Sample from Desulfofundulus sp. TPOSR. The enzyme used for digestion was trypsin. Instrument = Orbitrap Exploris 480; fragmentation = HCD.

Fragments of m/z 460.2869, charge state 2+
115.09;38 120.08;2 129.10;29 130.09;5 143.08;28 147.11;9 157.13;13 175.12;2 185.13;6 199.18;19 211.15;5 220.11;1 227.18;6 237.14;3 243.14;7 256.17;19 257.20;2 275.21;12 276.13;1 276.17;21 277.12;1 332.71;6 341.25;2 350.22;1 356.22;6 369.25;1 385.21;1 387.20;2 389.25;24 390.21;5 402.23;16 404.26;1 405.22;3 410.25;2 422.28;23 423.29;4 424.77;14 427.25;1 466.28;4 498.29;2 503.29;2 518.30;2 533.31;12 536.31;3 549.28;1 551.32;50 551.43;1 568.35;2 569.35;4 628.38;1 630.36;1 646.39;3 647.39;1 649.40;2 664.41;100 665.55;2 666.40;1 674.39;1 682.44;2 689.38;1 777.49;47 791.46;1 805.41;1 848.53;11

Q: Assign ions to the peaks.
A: y5 at 664.41, y4 at 551.32, y6 at 777.49, a2 at 115.09, y1-H2O at 129.10, b2 at 143.08, y6^2 at 389.25, y3 at 422.28, int(FK) at 276.17, b3 at 256.17, int(II-CO) at 199.18, y7^2 at 424.77, int(AI-CO) at 157.13, y2 at 275.21, y4-H2O at 533.31, y7 at 848.53, y1 at 147.11, int(IE) at 243.14, int(AI) at 185.13, int(II) at 227.18, int(IIE) at 356.22, y5^2 at 332.71, y1-NH3 at 130.09, int(IEF) at 390.21, int(EFK) at 405.22, y5-H2O at 646.39, y2-H2O at 257.20, int(IIEF) at 503.29, int(IEFK) at 518.30, imm(F) at 120.08, int(EFK-H2O) at 387.20, b5 at 498.29, a4 at 341.25, int(AIIE) at 427.25, int(EF) at 277.12, b4 at 369.25

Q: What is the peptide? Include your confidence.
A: AAIIEFKK - 99%

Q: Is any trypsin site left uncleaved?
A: 1, namely after K7.

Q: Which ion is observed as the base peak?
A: Ion y5 is the peak at m/z 664.41: the last 5 residues (IEFKK), charge 1+.